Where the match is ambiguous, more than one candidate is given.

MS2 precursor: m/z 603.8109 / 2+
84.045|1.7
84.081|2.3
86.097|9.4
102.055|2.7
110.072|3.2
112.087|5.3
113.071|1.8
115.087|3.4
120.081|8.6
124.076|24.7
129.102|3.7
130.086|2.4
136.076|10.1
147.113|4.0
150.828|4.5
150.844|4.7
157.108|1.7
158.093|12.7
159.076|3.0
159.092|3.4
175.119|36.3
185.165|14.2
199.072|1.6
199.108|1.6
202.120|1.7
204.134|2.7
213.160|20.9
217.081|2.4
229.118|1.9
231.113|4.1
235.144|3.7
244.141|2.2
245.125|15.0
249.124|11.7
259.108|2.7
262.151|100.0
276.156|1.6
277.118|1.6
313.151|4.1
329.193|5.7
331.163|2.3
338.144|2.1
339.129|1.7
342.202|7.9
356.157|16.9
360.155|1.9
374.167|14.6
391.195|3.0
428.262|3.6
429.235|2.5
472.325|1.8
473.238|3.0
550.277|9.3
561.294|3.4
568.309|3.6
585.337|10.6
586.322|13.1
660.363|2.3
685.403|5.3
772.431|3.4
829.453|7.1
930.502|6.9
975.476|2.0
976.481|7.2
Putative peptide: EFTGSGSIVGPR, probability 0.99
Elemental formula: C52H83N15O18 | Theoretical neutral mass: 1205.6041 Da | Explained intensity: 26% | Bond coverage: 7 of 11 | Organism: Caenorhabditis elegans | Residues the ladder does not order: E1-F2, G6-I8, G10-P11
Explained peaks: y1+ 175.119, y3+ 329.193, y4+ 428.262, y7+ 685.403, y8+ 772.431, y9+ 829.453, y10+ 930.502, b2+ 277.118, y1-H2O+ 157.108, y1-NH3+ 158.093, b2-H2O+ 259.108, b3-H2O+ 360.155, a1+ 102.055, a2+ 249.124, Imm-E-H2O 84.045, Imm-L/I 86.097, Imm-R-NH3 112.087, Imm-F 120.081

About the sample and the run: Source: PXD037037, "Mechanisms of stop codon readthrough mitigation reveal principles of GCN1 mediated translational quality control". The study's record names Caenorhabditis elegans and Homo sapiens. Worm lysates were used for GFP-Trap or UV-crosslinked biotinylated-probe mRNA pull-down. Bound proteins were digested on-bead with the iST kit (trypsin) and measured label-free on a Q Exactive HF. Enzymatic digestion was performed using trypsin. MS/MS on Q Exactive HF, fragmentation by HCD.